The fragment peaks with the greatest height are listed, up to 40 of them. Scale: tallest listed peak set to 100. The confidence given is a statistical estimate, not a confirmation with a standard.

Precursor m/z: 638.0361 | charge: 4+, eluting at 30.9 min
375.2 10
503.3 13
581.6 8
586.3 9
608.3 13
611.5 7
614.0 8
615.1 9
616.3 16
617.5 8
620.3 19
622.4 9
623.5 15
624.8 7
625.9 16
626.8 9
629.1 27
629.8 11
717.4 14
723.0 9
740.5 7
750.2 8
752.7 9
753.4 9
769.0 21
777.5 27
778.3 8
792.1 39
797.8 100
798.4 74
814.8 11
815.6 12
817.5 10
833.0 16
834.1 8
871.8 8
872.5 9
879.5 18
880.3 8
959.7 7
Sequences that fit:
#1 SASYKYSEEANRIEEC(cam)EQAER, probability 0.99
Mods: carbamidomethylation on C16 | Elemental formula: C104H161N31O42S | Calculated monoisotopic mass: 2548.1136 Da | Error: +0.7 ppm | Taxon: Mus musculus | Neutral mass: 2548.115 Da | Order not shown by the fragments: S1-A2, Y4-E8, N11-I13, A19-R21
What each peak is: 797.8 y19^3+, 792.1 y6, 769.0 y18^3+, 879.5 b15^2+, 717.4 y11^2+, 503.3 y4, 814.8 b14^2+, 817.5 y13^2+, 375.2 y3, 752.7 y12^2+, 750.2 b13^2+, 959.7 b16^2+

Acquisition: Sample from Mus musculus. Conditions of this sample: material: pulmonary artery smooth muscle cells; treatment: hypoxia. The digesting enzyme was trypsin. Instrument = Orbitrap Fusion ETD. Fragment tolerance: 0.5 m/z.